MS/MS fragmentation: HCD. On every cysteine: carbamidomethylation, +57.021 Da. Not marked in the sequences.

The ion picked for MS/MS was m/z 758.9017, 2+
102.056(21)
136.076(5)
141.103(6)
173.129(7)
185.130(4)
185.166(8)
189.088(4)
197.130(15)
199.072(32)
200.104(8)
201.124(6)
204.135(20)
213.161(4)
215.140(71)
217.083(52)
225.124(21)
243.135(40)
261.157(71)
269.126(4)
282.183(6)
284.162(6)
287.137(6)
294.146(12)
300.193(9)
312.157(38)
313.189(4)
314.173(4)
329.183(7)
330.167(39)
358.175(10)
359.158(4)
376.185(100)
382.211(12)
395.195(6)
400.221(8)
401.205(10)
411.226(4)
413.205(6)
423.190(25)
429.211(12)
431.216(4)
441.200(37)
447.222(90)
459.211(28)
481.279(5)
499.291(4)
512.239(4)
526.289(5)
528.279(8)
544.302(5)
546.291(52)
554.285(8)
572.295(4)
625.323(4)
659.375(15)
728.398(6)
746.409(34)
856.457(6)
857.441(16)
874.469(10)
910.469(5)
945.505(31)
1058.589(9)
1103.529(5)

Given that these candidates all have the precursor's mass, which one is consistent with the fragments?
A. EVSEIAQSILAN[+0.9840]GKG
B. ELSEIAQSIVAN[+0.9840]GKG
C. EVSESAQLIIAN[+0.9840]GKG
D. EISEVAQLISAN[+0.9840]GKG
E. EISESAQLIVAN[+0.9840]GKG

B (ELSEIAQSIVAN[+0.9840]GKG).

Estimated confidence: 0.99
Peak identities:
102.06 → a1
173.13 → internal LS-CO
185.13 → internal IA
185.17 → internal IV-CO
189.09 → internal SE-CO
199.07 → internal SE-H2O
200.10 → internal AQ
201.12 → internal LS
204.14 → y2
213.16 → internal IV
215.14 → a2
217.08 → internal SE
225.12 → b2-H2O
243.14 → b2
261.16 → y3
269.13 → internal AQS-H2O
282.18 → internal SIV-H2O
287.14 → internal AQS
300.19 → internal SIV
312.16 → b3-H2O
313.19 → internal IAQ
314.17 → internal EIA
329.18 → internal QSI
330.17 → b3
358.18 → y4-H2O
359.16 → y4-NH3
376.19 → y4
400.22 → internal IAQS
401.21 → internal SEIA
431.22 → a4
441.20 → b4-H2O
447.22 → y5
459.21 → b4
544.30 → a5
546.29 → y6
554.29 → b5-H2O
572.30 → b5
625.32 → b6-H2O
659.38 → y7
728.40 → y8-H2O
746.41 → y8
856.46 → y9-H2O
857.44 → y9-NH3
874.47 → y9
945.51 → y10
1058.59 → y11